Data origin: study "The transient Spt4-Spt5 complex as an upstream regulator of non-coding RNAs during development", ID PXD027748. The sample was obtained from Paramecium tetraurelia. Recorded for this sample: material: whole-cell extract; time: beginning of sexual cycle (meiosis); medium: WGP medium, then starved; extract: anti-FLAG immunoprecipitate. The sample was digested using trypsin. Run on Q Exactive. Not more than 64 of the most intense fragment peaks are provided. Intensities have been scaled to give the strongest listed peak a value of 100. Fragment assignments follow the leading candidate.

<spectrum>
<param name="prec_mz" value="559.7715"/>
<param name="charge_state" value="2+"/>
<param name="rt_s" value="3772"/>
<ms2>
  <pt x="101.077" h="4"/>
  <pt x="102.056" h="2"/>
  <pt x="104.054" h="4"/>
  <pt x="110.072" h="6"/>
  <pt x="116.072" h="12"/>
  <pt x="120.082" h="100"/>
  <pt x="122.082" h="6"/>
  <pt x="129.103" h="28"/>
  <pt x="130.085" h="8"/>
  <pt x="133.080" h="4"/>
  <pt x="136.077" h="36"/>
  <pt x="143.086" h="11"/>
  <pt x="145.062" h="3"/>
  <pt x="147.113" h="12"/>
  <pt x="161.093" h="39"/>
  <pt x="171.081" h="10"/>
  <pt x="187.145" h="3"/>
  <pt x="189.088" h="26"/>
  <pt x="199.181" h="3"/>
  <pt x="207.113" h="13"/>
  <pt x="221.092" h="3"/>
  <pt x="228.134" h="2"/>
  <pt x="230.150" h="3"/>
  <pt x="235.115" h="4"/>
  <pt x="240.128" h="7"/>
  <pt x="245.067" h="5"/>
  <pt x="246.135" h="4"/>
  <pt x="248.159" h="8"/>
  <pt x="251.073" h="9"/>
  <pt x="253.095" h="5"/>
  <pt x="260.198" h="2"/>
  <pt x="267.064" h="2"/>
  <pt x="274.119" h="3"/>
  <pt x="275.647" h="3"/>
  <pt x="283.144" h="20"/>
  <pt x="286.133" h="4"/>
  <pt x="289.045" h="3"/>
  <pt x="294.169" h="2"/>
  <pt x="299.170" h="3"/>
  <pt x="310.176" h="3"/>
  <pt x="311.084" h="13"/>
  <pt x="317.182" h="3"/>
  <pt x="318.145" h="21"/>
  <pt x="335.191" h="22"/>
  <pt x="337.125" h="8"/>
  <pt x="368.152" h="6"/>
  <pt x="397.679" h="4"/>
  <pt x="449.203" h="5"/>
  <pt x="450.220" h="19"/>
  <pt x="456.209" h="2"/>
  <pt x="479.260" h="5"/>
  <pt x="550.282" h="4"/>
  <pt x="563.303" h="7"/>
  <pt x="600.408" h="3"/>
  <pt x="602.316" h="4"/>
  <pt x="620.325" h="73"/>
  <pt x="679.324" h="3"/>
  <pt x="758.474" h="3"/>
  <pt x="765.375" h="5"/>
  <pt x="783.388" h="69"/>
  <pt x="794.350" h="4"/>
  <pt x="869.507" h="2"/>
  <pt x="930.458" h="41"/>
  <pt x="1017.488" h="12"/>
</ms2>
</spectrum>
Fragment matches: y1 = 147.11; y2 = 248.16; y3 = 335.19; y4 = 450.22; y5 = 563.30; y6 = 620.33; y7 = 783.39; y8 = 930.46; y9 = 1017.49; b2 = 189.09; y1-H2O = 129.10; y1-NH3 = 130.09; y2-H2O = 230.15; y3-H2O = 317.18; y6-H2O = 602.32; y7-H2O = 765.38; b3-H2O = 318.15; a2 = 161.09; internal-YG = 221.09; internal-YGLD = 449.20; imm(F) = 120.08; imm(Y) = 136.08
Candidates, best first:
1) TSFYGLDSTK - 99%
Modified residues: none
Theoretical neutral mass: 1117.5292 Da
Precursor error: -0.6 ppm
Matched intensity: 71%
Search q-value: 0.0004
Precursor neutral mass: 1117.528 Da
Probably co-isolated: RHGQAEDQSALNLIK/3 at m/z 560.63, with y2 = 260.20; b2 = 294.17; b5 = 550.28; y5 = 600.41; b6 = 679.32; y7 = 758.47; b7 = 794.35